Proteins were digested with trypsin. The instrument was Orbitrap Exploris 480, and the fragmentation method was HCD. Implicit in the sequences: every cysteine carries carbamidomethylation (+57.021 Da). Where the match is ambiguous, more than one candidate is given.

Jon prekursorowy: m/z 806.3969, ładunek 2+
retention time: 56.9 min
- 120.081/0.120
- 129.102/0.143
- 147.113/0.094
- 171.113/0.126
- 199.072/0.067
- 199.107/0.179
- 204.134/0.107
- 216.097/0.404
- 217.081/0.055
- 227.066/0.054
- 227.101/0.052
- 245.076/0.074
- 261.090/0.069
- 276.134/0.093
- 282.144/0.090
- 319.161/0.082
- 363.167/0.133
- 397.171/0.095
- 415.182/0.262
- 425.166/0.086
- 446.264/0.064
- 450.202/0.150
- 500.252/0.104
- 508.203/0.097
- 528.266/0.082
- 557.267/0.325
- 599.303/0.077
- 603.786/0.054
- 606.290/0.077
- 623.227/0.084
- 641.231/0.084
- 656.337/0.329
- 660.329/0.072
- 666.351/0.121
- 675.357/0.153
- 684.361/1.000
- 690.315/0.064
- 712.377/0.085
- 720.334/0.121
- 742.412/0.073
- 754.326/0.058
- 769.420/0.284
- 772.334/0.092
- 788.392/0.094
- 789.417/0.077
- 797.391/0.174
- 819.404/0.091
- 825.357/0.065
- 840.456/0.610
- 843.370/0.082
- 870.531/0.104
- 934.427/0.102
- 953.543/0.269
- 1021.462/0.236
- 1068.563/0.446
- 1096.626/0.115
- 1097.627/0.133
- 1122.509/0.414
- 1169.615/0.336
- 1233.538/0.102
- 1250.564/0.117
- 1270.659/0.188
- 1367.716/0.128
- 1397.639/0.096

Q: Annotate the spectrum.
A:
  147.113 y1
  557.267 y5
  656.337 y6
  769.420 y7
  840.456 y8
  953.543 y9
  1068.563 y10
  1169.615 y11
  1270.659 y12
  1367.716 y13
  684.361 y13^2
  245.076 b2
  772.334 b7
  843.370 b8
  129.102 y1-H2O
  675.357 y13-H2O^2
  227.066 b2-H2O
  425.166 b4-H2O
  754.326 b7-H2O
  825.357 b8-H2O
  217.081 a2
  797.391 precursor-H2O^2
  171.113 int(PT-CO)
  199.107 int(PT)
  415.182 int(DPTT)
  528.266 int(PTTDI)
  599.303 int(PTTDIA)

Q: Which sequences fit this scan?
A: EDPTTDIAIVGHTDK [99%]
Looks chimeric with: TNFQTSDVNGVMDGK, charge 2, m/z 806.86; its peaks: y2 204.134, b2 216.097, y3 319.161, b3 363.167, y4 450.202, y6 606.290, y7 720.334, y8 819.404, y9 934.427, y10 1021.462, y11 1122.509, y12 1250.564, y13 1397.639